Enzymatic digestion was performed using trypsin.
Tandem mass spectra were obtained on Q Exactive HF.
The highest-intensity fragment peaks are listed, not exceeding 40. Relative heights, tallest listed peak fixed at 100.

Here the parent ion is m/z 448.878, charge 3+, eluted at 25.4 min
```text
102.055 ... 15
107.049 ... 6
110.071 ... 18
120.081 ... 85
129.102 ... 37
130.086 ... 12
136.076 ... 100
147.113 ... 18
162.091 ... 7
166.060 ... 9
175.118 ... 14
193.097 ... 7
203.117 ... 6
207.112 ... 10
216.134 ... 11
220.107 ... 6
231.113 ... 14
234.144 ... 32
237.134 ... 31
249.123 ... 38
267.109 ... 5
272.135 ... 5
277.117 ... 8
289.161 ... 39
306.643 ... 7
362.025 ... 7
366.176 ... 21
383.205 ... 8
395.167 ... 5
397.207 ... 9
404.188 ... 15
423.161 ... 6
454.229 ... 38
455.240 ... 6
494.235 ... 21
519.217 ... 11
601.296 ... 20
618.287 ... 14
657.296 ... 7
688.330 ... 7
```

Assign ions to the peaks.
[(102.055, "imm(E)"), (110.071, "imm(H)"), (120.081, "imm(F)"), (129.102, "y1-H2O"), (130.086, "y1-NH3"), (136.076, "imm(Y)"), (147.113, "y1"), (216.134, "y2-H2O"), (234.144, "y2"), (237.134, "b2"), (267.109, "internal HE"), (366.176, "b3"), (395.167, "internal HEQ"), (397.207, "y3"), (454.229, "y4"), (494.235, "b4"), (601.296, "y5"), (657.296, "b5"), (688.330, "y6")]

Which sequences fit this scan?
VHEQYSFGYSK, probability 99%